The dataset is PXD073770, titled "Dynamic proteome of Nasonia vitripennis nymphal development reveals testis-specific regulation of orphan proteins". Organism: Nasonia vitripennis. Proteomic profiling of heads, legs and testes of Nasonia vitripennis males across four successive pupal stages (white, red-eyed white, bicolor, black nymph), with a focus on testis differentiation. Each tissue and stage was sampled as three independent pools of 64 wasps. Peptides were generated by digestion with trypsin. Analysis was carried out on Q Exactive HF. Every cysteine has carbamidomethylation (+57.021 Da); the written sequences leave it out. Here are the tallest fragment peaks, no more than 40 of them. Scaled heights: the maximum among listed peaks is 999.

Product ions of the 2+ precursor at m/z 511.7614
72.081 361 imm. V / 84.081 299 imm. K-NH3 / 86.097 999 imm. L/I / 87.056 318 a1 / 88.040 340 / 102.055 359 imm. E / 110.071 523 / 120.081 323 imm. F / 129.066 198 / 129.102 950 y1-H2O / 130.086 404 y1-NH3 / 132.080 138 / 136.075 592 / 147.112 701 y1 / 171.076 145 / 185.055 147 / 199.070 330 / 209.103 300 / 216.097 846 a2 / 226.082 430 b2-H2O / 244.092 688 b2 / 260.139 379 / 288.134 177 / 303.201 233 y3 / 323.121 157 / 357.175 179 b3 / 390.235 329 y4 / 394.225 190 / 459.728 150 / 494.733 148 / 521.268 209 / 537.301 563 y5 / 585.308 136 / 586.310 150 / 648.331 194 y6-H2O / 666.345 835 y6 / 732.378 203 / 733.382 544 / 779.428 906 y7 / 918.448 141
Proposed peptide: NELEFSGVK
Assignment confidence: 99%
Modifications: none; Molecular formula: C45H71N11O16; Monoisotopic mass: 1021.5080 Da; Mass error: +0.2 ppm; Explained intensity: 65%; Cleavages seen: 6 of 8; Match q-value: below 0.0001; Measured neutral mass: 1021.508 Da